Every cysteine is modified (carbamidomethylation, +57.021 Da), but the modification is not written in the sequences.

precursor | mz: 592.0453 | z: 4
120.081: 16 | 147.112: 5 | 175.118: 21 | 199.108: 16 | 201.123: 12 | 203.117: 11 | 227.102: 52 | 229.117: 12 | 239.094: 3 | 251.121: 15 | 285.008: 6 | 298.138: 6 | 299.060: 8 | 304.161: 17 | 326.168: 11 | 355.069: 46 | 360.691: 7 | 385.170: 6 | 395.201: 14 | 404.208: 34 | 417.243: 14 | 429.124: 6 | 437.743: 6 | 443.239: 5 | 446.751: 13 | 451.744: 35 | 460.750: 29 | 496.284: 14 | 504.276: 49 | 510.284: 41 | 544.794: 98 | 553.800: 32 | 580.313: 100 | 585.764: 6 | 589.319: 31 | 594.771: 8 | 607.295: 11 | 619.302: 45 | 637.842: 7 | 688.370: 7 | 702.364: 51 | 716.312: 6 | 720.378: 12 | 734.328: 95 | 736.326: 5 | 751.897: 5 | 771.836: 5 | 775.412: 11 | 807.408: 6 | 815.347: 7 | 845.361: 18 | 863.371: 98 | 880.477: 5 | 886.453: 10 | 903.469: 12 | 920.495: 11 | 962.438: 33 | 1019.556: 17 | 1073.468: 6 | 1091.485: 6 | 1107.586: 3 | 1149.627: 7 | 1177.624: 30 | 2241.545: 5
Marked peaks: {"y1": 175.12, "internal-PT": 199.11, "internal-LS": 201.12, "internal-PE": 227.10, "internal-EV": 229.12, "internal-APE": 298.14, "y2": 304.16, "internal-PEV": 326.17, "b6^2": 360.69, "internal-SAPE": 385.17, "b7-H2O^2": 395.20, "b7^2": 404.21, "y3": 417.24, "b8-H2O^2": 451.74, "b8^2": 460.75, "y4": 504.28, "b9^2": 510.28, "b10-H2O^2": 544.79, "b10^2": 553.80, "b11-H2O^2": 580.31, "y10-H2O^2": 585.76, "b11^2": 589.32, "y10^2": 594.77, "b5": 607.30, "y5": 619.30, "b12^2": 637.84, "b13^2": 702.36, "y6-H2O": 716.31, "b6": 720.38, "y6": 734.33, "b14^2": 751.90, "b7": 807.41, "y7-H2O": 845.36, "y7": 863.37, "b8-NH3": 903.47, "b8": 920.50, "y8": 962.44, "b9": 1019.56, "y9-H2O": 1073.47, "y9": 1091.49, "a11": 1149.63, "b11": 1177.62}
Leading candidate: DRPTHLSLVSAPEVEDDSLER
Certainty: 0.99
PTMs: none
Theoretical neutral mass: 2364.1557 Da
Explained intensity: 84%
From protein: ATP-dependent RNA helicase DHX8 (DHX8, Q14562)
Residues: 368-388
Neutral mass: 2364.152 Da
Residues whose order the peaks leave open: D1-H5

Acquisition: The analysed material came from Homo sapiens. Dissociation method: HCD.